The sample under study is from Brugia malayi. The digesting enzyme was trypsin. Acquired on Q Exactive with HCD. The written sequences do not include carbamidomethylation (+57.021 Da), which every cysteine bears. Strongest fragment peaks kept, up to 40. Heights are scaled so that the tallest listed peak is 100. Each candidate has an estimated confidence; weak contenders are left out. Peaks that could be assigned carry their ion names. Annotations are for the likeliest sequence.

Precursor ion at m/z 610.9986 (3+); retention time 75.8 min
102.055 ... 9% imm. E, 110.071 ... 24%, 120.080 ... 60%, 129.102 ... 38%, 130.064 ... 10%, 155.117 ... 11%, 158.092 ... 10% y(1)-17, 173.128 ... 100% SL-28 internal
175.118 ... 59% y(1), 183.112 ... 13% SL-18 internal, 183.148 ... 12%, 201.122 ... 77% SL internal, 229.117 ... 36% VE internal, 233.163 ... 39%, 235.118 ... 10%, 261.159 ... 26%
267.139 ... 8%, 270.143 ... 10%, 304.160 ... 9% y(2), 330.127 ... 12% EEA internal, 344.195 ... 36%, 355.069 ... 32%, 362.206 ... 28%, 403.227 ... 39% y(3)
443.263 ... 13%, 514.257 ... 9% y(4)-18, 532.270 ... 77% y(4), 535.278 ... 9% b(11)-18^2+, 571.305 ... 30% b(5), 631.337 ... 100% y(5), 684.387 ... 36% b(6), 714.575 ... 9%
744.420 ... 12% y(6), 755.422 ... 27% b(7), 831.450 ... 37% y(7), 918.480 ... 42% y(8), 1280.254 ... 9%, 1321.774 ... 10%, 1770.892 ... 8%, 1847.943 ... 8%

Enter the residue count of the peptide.
Residues: 17.

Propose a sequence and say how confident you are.
KIEEAIASASSLVEVER
Estimated confidence: confident, 99%
Other contenders: n/a